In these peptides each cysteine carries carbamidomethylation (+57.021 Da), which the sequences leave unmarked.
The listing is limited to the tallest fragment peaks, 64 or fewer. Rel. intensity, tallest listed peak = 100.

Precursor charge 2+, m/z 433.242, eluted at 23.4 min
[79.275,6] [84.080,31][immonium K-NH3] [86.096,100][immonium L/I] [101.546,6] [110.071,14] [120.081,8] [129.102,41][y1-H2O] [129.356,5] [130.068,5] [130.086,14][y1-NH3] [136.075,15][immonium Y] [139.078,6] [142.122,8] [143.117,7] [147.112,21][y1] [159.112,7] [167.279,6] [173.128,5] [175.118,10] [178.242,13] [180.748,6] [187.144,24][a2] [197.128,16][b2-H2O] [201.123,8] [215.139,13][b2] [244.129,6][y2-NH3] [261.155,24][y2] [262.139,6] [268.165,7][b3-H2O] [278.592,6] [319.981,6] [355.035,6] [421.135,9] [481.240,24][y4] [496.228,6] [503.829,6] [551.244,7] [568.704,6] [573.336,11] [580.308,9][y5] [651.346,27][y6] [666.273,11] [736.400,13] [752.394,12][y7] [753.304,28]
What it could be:
* LTAVGYNK | 99%
Formula: C39H64N10O12; Monoisotopic mass: 864.4705 Da; Explained intensity: 62%; Backbone bonds with an ion: 6 of 7; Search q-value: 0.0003; Precursor neutral mass: 864.469 Da

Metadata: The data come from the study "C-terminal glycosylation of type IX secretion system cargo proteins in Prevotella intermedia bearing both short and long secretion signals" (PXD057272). Species: Prevotella intermedia ATCC 25611 = DSM 20706. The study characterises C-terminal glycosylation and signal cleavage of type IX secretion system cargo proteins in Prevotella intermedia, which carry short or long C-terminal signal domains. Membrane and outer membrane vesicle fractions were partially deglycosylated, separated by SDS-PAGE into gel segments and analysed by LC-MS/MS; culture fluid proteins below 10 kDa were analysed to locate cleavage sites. Sample details: strain: ATCC 25611; medium: brain-heart infusion and tryptic soy broth with hemin, vitamin K and cysteine; time: 24 h growth. Enzyme used for proteolysis: trypsin. Spectra were acquired on Orbitrap Fusion Lumos.